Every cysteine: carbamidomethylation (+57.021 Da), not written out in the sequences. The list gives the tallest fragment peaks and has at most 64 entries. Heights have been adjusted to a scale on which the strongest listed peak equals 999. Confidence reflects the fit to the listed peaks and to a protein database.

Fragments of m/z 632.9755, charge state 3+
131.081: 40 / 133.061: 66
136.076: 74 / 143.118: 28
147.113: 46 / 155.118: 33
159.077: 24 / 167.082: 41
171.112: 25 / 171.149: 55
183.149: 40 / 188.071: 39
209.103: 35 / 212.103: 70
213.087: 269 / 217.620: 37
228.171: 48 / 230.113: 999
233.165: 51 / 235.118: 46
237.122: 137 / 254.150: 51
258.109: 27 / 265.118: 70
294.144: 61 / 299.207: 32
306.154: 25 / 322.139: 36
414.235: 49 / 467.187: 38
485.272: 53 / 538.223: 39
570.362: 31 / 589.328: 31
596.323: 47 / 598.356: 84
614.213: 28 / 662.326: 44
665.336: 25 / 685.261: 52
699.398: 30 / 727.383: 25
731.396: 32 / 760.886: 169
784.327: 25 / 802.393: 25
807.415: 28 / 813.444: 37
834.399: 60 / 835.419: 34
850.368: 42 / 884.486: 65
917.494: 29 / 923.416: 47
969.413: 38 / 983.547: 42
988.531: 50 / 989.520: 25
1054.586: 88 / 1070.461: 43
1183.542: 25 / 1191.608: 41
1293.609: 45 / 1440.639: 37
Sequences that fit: {"KVADALTNAVAHVDDM(ox)PN": "confident, 99%"}
Chemical formula: C79H129N23O29S | Calculated monoisotopic mass: 1895.9047 Da | Explained intensity: 59% | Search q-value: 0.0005 | From protein: Hemoglobin subunit alpha (HBA1, P69905) | Position in protein: 62-79 | Organism: Homo sapiens | Observed mass: 1895.905 Da | Stretches of unproven order: K1-V2, V13-D15
Fragment annotation:
131.081: 40 [none] / 133.061: 66 [y1]
136.076: 74 [none] / 143.118: 28 [internal VA-CO]
147.113: 46 [none] / 155.118: 33 [none]
159.077: 24 [none] / 167.082: 41 [none]
171.112: 25 [internal VA] / 171.149: 55 [none]
183.149: 40 [none] / 188.071: 39 [none]
209.103: 35 [internal AH] / 212.103: 70 [y2-H2O]
213.087: 269 [y2-NH3] / 217.620: 37 [none]
228.171: 48 [b2] / 230.113: 999 [y2]
233.165: 51 [none] / 235.118: 46 [none]
237.122: 137 [none] / 254.150: 51 [none]
258.109: 27 [internal ADA] / 265.118: 70 [none]
294.144: 61 [none] / 299.207: 32 [b3]
306.154: 25 [none] / 322.139: 36 [none]
414.235: 49 [b4] / 467.187: 38 [internal HVDD]
485.272: 53 [b5] / 538.223: 39 [none]
570.362: 31 [a6] / 589.328: 31 [none]
596.323: 47 [b12++] / 598.356: 84 [b6]
614.213: 28 [none] / 662.326: 44 [none]
665.336: 25 [none] / 685.261: 52 [none]
699.398: 30 [b7] / 727.383: 25 [none]
731.396: 32 [none] / 760.886: 169 [b15++]
784.327: 25 [none] / 802.393: 25 [none]
807.415: 28 [none] / 813.444: 37 [b8]
834.399: 60 [b16++] / 835.419: 34 [none]
850.368: 42 [y8-CH4SO] / 884.486: 65 [b9]
917.494: 29 [none] / 923.416: 47 [none]
969.413: 38 [none] / 983.547: 42 [b10]
988.531: 50 [none] / 989.520: 25 [none]
1054.586: 88 [b11] / 1070.461: 43 [none]
1183.542: 25 [none] / 1191.608: 41 [none]
1293.609: 45 [none] / 1440.639: 37 [none]

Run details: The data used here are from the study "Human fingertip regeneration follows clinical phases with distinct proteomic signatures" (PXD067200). The specimen is from Homo sapiens. Human fingertip amputations were treated with a silicone finger cap with a reservoir from which wound fluid was collected at regular intervals during regeneration. Wound fluid proteomes were profiled by gel-based LC-MS/MS to characterize four clinically defined regeneration phases (coagulation, hypergranulation, proliferation, epithelialization). Each wound fluid sample was separated on a gel and cut into several regions that were measured separately. Conditions of this sample: material: wound fluid; clinical group: fingertip amputation wound; treatment: silicone finger cap. Digested with trypsin. Spectra were acquired on Q Exactive HF.